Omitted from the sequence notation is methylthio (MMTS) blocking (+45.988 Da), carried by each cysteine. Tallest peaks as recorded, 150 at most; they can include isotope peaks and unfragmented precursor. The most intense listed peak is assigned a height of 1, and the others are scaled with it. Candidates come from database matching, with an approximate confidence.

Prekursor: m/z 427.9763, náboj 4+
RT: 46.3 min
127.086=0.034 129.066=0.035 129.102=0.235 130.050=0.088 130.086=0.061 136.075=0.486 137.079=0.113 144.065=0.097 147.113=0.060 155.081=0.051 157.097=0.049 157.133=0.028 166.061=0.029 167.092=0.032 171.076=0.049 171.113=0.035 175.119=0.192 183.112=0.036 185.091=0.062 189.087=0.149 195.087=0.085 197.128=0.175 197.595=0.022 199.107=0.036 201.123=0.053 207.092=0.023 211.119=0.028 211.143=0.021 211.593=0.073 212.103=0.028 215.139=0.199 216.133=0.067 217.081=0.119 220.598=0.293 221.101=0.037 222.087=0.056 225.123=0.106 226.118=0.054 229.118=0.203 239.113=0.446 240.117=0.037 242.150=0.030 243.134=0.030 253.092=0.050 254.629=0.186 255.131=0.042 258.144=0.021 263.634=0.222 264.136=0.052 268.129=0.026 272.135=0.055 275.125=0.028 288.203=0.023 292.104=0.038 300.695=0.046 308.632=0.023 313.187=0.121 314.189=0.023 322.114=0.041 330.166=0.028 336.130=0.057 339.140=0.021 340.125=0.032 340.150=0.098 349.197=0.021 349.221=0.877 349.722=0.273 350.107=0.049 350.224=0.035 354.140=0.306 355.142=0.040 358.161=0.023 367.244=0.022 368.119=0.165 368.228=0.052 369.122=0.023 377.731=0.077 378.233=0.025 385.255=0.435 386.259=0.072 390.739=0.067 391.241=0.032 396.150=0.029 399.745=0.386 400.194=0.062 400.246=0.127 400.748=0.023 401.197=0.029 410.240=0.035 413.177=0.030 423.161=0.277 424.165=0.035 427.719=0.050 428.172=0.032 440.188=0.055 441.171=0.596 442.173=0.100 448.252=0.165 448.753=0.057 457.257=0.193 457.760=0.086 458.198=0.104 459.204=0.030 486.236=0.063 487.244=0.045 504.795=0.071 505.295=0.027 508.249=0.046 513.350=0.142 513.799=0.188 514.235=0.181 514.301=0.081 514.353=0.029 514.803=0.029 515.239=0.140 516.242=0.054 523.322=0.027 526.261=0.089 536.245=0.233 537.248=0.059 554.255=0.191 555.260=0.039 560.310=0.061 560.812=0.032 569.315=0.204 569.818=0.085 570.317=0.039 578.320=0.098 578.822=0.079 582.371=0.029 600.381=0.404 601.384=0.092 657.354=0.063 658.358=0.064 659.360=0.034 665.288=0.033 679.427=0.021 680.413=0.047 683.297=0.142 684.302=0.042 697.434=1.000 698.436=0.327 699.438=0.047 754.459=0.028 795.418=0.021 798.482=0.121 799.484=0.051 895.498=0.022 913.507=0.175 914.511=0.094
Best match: THDSIELDTPSKPLR
Assignment confidence: 99%
Next best: n/a
Calculated monoisotopic mass: 1707.8792 Da | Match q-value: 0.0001 | Order taken from the database: T1-H2
Fragment annotation: 157.097 -> internal PS-CO, 171.113 -> internal TP-CO, 175.119 -> y1, 183.112 -> internal SI-H2O, 185.091 -> internal PS, 189.087 -> internal DT-CO, 199.107 -> internal TP, 201.123 -> internal SI, 211.119 -> a2, 211.143 -> internal PL, 215.139 -> internal IE-CO, 216.133 -> internal SK, 217.081 -> internal DT, 225.123 -> internal IE-H2O, 229.118 -> internal LD, 239.113 -> b2, 240.117 -> b2 isotope, 243.134 -> internal IE, 253.092 -> internal HD, 288.203 -> y2, 300.695 -> y5++, 313.187 -> internal PSK, 314.189 -> internal PSK isotope, 322.114 -> internal HDS-H2O, 330.166 -> internal SIE, 336.130 -> b3-H2O, 340.125 -> internal HDS, 340.150 -> internal ELD-H2O, 349.221 -> y6++, 349.722 -> y6++ isotope, 350.224 -> y6++ 2nd isotope, 354.140 -> b3, 355.142 -> b3 isotope, 358.161 -> internal ELD, 367.244 -> y3-H2O, 368.228 -> y3-NH3, 385.255 -> y3, 386.259 -> y3 isotope, 390.739 -> y7-H2O++, 391.241 -> y7-H2O++ isotope, 399.745 -> y7++, 400.246 -> y7++ isotope, 400.748 -> y7++ 2nd isotope, 410.240 -> internal PSKP, 413.177 -> a4, 423.161 -> b4-H2O, 424.165 -> b4-H2O isotope, 441.171 -> b4, 442.173 -> b4 isotope, 448.252 -> y8-H2O++, 448.753 -> y8-H2O++ isotope, 457.257 -> y8++, 457.760 -> y8++ isotope, 459.204 -> internal ELDT, 504.795 -> y9-H2O++, 505.295 -> y9-H2O++ isotope, 513.350 -> y4, 513.799 -> y9++, 514.301 -> y9++ isotope, 514.803 -> y9++ 2nd isotope, 523.322 -> internal PSKPL, 526.261 -> a5, 536.245 -> b5-H2O, 537.248 -> b5-H2O isotope, 554.255 -> b5, 555.260 -> b5 isotope, 569.315 -> y10-H2O++, 569.818 -> y10-H2O++ isotope, 570.317 -> y10-H2O++ 2nd isotope, 578.320 -> y10++, 578.822 -> y10++ isotope, 582.371 -> y5-H2O, 600.381 -> y5, 601.384 -> y5 isotope, 665.288 -> b6-H2O, 679.427 -> y6-H2O, 680.413 -> y6-NH3, 683.297 -> b6, 684.302 -> b6 isotope, 697.434 -> y6, 698.436 -> y6 isotope, 699.438 -> y6 2nd isotope, 795.418 -> y14-H2O++, 798.482 -> y7, 799.484 -> y7 isotope, 895.498 -> y8-H2O, 913.507 -> y8, 914.511 -> y8 isotope

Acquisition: The specimen is from Marchantia polymorpha. The proteins were cleaved with trypsin. Tandem mass spectra were obtained on Orbitrap Exploris 480 by means of HCD fragmentation.